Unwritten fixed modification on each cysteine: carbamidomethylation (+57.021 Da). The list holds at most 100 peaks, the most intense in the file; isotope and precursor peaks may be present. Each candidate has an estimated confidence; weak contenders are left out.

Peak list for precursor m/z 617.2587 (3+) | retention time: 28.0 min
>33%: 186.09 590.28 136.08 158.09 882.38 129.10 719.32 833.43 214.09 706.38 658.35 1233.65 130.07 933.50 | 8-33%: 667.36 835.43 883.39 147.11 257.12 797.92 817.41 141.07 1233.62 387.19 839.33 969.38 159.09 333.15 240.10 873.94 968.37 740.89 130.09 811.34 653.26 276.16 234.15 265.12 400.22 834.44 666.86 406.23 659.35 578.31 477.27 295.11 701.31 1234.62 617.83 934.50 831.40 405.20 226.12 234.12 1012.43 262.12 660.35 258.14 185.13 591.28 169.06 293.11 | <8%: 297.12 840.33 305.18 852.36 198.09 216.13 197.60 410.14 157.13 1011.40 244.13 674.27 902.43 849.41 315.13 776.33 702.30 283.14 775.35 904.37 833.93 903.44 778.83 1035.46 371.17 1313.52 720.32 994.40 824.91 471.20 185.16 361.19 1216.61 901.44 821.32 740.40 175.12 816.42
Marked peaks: [(129.10, "y1-H2O"), (130.07, "y2-NH3++"), (130.09, "y1-NH3"), (136.08, "imm(Y)"), (147.11, "y1"), (159.09, "imm(W)"), (258.14, "y2-H2O"), (276.16, "y2"), (295.11, "b2"), (297.12, "int EGQ-H2O"), (315.13, "int EGQ"), (387.19, "y3-H2O"), (405.20, "y3"), (410.14, "b3"), (590.28, "y5"), (591.28, "y5 iso1"), (653.26, "b5"), (701.31, "y6-H2O"), (702.30, "y6-NH3"), (719.32, "y6"), (720.32, "y6 iso1"), (811.34, "a6"), (821.32, "b6-H2O"), (839.33, "b6"), (840.33, "b6 iso1"), (882.38, "y7"), (883.39, "y7 iso1"), (968.37, "b7"), (994.40, "y8-NH3")]
Proposed sequence: FM(ox)DKDWEYEGQEEK
Confidence: firm
PTMs: oxidation on M2
Formula: C81H112N18O30S
Explained intensity: 37%
Source protein: nicotinate phosphoribosyltransferase (SMACR_01330, A0A8S8ZW58)
Position in protein: 150-163
Organism: Sordaria macrospora
Looks chimeric with: NAANFVGDKVQGATATASK (3+), giving b2 186.09, y2 234.15, b3 257.12, y3 305.18, b4 371.17, y4 406.23, y5 477.27, y6 578.31, y8 706.38, y10 933.50

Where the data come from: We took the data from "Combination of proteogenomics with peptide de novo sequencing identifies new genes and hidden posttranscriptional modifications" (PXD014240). Sample from Sordaria macrospora. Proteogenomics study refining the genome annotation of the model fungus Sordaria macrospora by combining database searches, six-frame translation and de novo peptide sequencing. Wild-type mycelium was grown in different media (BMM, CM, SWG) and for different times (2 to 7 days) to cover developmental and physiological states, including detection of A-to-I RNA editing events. The sample: strain: R19027 (wild type); genotype: wild type; genome: PRJNA391581; material: mycelium; time: 7 days; medium: BMM liquid medium; method: trypsin digestion, pH 8. Proteins were digested with trypsin.